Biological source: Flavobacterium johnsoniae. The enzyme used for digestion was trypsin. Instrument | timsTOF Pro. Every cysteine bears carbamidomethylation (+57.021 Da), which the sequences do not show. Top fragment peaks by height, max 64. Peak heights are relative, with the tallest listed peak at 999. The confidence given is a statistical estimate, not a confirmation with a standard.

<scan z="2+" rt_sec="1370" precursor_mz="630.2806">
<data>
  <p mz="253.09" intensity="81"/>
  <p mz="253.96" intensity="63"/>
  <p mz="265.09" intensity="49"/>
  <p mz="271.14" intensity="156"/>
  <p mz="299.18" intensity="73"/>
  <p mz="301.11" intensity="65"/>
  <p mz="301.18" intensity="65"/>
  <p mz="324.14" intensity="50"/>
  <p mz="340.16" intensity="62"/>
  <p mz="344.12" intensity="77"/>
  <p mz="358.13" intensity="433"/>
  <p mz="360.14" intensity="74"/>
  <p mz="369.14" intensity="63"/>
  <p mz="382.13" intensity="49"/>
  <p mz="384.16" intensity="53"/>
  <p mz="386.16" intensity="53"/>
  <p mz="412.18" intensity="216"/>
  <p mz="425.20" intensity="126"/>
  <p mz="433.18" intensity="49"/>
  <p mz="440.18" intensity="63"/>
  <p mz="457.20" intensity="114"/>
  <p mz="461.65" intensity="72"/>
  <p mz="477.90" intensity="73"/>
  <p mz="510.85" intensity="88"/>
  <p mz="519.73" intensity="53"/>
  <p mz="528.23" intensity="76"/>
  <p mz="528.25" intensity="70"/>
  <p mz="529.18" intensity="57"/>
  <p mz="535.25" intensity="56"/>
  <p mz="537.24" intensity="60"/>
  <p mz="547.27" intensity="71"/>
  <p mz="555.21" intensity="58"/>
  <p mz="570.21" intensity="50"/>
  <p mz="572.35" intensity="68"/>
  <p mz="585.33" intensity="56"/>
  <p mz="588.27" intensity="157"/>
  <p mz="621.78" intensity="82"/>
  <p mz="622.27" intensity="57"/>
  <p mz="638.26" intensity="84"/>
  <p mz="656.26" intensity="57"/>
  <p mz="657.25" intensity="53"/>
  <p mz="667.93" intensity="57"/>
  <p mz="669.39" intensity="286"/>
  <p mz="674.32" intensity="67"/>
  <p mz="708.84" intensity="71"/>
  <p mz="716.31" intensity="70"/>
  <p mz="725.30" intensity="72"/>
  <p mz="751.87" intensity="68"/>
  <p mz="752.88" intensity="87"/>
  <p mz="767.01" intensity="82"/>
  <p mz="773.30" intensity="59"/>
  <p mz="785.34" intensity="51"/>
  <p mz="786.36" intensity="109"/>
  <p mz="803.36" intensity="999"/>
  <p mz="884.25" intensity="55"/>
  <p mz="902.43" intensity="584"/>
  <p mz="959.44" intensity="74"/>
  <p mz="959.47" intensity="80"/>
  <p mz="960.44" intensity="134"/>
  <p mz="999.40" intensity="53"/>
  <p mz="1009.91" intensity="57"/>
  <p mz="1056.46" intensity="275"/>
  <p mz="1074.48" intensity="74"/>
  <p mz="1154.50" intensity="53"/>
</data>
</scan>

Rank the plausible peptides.
DANGVSQYYDK
Certainty: almost certain

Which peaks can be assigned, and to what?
{"803.36": "y6", "902.43": "y7", "358.13": "b4", "1056.46": "y9-17", "588.27": "y4", "271.14": "internal NGV", "425.20": "y3", "457.20": "b5", "959.44": "y8", "716.31": "y5", "528.25": "y9-18^2", "301.11": "b3", "440.18": "b5-17", "785.34": "y6-18"}

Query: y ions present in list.
y3, y4, y5, y6, y7 and y8.

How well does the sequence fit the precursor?
The calculated m/z equals 630.2806; accordingly, the error equals 0.0 ppm.

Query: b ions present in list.
b3, b4 and b5.